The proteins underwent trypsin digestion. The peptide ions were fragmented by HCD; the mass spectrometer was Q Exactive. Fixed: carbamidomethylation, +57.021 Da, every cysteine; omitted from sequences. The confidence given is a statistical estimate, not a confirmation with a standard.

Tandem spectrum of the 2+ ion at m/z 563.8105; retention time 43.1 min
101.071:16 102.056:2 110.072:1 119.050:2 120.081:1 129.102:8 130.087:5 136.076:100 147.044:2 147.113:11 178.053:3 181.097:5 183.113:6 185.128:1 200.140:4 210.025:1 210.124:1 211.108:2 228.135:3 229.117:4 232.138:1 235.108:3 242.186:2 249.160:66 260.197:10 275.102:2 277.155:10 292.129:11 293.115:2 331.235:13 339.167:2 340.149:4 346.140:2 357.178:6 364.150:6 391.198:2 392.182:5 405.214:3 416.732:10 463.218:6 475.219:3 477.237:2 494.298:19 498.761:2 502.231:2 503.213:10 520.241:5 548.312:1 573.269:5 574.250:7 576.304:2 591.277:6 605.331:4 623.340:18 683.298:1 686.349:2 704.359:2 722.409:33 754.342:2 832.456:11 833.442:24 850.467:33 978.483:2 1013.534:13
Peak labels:
147.113 → y1
260.197 → y2
331.235 → y3
494.298 → y4
623.340 → y5
722.409 → y6
850.467 → y7
1013.534 → y8
277.155 → b2
405.214 → b3
129.102 → y1-H2O
130.087 → y1-NH3
242.186 → y2-H2O
605.331 → y5-H2O
832.456 → y7-H2O
833.442 → y7-NH3
416.732 → y7-H2O^2
498.761 → y8-NH3^2
249.160 → a2
185.128 → internal-AL
200.140 → internal-QV-CO
211.108 → internal-VE-H2O
228.135 → internal-QV
229.117 → internal-VE
235.108 → internal-YA
275.102 → internal-EY-H2O
292.129 → internal-YQ
293.115 → internal-EY
339.167 → internal-QVE-H2O
346.140 → internal-EYA-H2O
357.178 → internal-QVE
364.150 → internal-EYA
391.198 → internal-YQV
392.182 → internal-VEY
463.218 → internal-VEYA
477.237 → internal-EYAL
520.241 → internal-YQVE
101.071 → imm(Q)
102.056 → imm(E)
136.076 → imm(Y)
Match: LYQVEYALK
Match confidence: secure, 99%
PTMs: none; Backbone bonds with an ion: 8 of 8; Neutral mass: 1125.606 Da; Order taken from the database: none